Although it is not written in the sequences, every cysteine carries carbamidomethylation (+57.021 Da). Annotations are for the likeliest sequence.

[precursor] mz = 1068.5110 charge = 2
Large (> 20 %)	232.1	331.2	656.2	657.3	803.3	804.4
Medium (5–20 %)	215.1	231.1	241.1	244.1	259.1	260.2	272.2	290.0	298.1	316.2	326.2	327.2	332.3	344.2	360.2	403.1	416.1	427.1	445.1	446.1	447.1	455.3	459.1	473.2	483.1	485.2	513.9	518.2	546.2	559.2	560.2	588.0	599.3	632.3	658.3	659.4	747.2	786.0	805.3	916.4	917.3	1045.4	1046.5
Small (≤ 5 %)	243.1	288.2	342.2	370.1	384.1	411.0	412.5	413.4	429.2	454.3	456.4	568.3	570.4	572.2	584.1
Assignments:
* 215.1 = b2
* 232.1 = y2
* 316.2 = a3
* 326.2 = b3-H2O
* 331.2 = y3
* 344.2 = b3
* 429.2 = y4-NH3
* 445.1 = a4
* 446.1 = y4
* 447.1 = y4 M+1
* 455.3 = b4-H2O
* 473.2 = b4
* 559.2 = y5
* 656.2 = y6
* 657.3 = y6 M+1
* 659.4 = b5
* 803.3 = y7 or b7
* 916.4 = y8
* 917.3 = y8 M+1
* 1045.4 = y9
Best match: ITEEWSGQCEIFPLDVGR, probability 0.50; else ITEEWSGQCELFPLDVGR, probability 0.50
These differ only by I and L, which have the same mass.
Neutral mass: 2135.007 Da

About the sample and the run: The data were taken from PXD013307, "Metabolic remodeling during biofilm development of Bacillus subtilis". Sample species: Bacillus subtilis subsp. subtilis NCIB 3610 = ATCC 6051 = DSM 10. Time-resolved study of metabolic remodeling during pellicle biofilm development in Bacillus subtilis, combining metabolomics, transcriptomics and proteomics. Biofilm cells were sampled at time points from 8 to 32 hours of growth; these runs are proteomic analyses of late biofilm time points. Sample conditions: strain: NCIB 3610; material: pellicle biofilm cells; time: 32 h. Digested with trypsin. Fragment ions were generated by HCD. Expect fragment mass errors of up to 0.5 m/z.